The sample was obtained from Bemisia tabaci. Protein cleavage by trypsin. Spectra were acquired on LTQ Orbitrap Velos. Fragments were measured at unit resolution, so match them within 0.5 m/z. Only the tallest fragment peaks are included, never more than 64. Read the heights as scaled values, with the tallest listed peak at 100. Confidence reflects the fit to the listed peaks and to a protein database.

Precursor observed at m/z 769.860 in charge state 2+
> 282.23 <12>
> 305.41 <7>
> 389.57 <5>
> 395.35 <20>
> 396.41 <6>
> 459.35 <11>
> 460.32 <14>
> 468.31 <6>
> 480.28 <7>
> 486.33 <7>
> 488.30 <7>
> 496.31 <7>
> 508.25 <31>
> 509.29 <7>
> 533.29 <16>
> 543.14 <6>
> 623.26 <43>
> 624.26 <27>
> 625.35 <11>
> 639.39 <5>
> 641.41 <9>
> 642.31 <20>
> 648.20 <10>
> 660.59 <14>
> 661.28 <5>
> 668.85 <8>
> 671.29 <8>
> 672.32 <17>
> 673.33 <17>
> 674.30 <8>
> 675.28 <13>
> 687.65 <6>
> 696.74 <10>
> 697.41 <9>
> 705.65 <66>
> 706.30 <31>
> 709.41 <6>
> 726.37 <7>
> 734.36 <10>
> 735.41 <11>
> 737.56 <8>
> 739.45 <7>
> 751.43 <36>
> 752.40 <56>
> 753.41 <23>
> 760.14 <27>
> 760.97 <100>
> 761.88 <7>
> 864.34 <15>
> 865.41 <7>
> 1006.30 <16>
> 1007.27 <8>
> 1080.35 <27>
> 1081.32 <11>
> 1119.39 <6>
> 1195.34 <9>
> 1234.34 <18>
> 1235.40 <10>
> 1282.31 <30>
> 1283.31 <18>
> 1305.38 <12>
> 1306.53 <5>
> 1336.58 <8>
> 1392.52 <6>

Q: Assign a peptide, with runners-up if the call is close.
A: KKSDSESEDLDASK, 99%

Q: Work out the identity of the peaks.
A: 459.35 b4 | 488.30 y9-H2O 2+ | 533.29 y5 | 648.20 y6 | 675.28 b6 | 696.74 b13 2+ or y13-H2O 2+ | 705.65 y13 2+ | 760.97 p-H2O 2+ | 864.34 y8 | 865.41 y8 13C | 1006.30 b9 | 1007.27 b9 13C | 1080.35 y10 | 1081.32 y10 13C | 1119.39 b10 | 1195.34 y11 | 1234.34 b11 | 1235.40 b11 13C | 1282.31 y12 | 1283.31 y12 13C | 1305.38 b12 | 1306.53 b12 13C

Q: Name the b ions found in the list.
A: b4, b6, b9, b10, b11 and b12.

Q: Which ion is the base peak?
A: At m/z 760.97 the ion is p-H2O 2+, which denotes the whole peptide after loss of water.

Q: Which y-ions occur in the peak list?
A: y5, y6, y8, y10, y11, y12 and y13.

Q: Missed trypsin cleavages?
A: Cleavage was missed after K1 and K2, for a total of 2.